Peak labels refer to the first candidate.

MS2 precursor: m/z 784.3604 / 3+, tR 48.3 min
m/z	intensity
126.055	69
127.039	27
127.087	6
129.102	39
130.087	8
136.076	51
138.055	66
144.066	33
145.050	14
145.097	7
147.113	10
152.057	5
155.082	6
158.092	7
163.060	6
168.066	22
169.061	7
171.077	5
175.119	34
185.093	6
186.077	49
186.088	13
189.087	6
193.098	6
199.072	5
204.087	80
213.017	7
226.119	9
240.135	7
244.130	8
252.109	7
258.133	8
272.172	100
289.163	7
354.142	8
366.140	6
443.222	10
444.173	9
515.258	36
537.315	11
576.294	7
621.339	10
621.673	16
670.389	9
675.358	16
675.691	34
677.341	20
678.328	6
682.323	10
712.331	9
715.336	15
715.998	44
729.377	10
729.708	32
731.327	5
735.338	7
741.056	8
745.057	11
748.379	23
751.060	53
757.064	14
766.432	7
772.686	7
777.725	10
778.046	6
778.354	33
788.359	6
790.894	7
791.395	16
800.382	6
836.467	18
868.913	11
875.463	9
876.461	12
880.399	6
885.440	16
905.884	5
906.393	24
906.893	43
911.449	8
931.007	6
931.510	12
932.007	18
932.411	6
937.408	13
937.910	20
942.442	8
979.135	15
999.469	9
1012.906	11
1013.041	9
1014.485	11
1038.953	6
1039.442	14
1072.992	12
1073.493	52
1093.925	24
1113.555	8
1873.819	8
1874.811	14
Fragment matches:
175.119: y1 +R
576.294: y5
677.341: y6 +T
748.379: y7 +A
885.440: y8 +H
443.222: y8++
1014.485: y9 +E
1113.555: y10 +V
800.382: y14++
868.913: y15++ +H
942.442: y16++ +F
999.469: y17++ +N
712.331: y18+++ +H
354.142: b3 +ESH
158.092: y1-NH3
199.072: b2-H2O
189.087: a2
778.354: prec-H2O+++
Candidate peptides: {"ESHNFHNDKEVEHATGC[+57.0215]AIR": "very likely"}
PTMs: carbamidomethylation on C17
Formula: C97H147N33O34S
Theoretical neutral mass: 2350.0509 Da
Bond coverage: 12 of 19
Organism: Bombyx mori
Precursor neutral mass: 2350.059 Da
Residues whose order the peaks leave open: E1-S2, N7-E10, G16-I19

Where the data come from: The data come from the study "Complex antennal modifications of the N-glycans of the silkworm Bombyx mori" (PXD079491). The sample was taken from Bombyx mori. Sample conditions: extract: HILIC glycopeptide enrichment, trypsin in-solution digest. The enzyme used for digestion was trypsin. MS2 spectra: HCD, acquired on Q Exactive HF.